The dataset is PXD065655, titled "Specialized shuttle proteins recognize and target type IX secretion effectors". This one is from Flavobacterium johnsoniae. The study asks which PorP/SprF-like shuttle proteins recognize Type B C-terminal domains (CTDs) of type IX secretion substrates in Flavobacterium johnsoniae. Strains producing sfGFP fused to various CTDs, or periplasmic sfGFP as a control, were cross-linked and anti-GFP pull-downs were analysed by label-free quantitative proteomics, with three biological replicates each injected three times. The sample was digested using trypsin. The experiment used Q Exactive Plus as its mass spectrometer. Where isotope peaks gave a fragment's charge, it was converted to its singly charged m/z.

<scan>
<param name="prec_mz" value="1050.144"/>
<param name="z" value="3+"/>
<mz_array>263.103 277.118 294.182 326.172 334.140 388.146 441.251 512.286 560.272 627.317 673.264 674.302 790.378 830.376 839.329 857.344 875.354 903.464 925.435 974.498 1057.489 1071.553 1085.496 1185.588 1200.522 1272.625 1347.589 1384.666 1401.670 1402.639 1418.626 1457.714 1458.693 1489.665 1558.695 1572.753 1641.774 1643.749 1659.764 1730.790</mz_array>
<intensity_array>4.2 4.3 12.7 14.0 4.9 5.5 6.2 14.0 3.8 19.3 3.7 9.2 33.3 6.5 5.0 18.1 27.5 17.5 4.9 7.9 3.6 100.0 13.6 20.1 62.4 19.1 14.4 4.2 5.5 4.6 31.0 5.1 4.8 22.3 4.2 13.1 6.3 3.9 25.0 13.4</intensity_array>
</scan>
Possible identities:
- FEDSHGTTPIDFAASN[+0.9840]GQSNPALYDAFFK [low]
- FEDSHGTTPIDFAASNGQ[+0.9840]SNPALYDAFFK [low]
The doubt is over which residue is modified.
From protein: Ankyrin (Fjoh_4067, A5FCJ6)
Organism: Flavobacterium johnsoniae
Observed mass: 3147.410 Da
Matched peaks for the leading candidate: 263.103 DF internal | 277.118 b2 | 294.182 y2 | 326.172 PID internal | 334.140 DFA internal | 388.146 SN[+0.9840]GQ internal | 441.251 y3 | 512.286 y4 | 560.272 PALYD internal | 627.317 y5 | 673.264 b6 | 674.302 b12²⁺ | 790.378 y6 | 830.376 y15²⁺ | 857.344 b8-H2O | 875.354 b8 | 903.464 y7 | 974.498 y8 | 1071.553 y9 | 1085.496 b10 | 1185.588 y10 | 1200.522 b11 | 1272.625 y11 | 1347.589 b12 | 1418.626 b13 | 1457.714 y13 | 1489.665 b14 | 1558.695 b15-H2O | 1572.753 y14 | 1641.774 y15-H2O | 1659.764 y15 | 1730.790 y16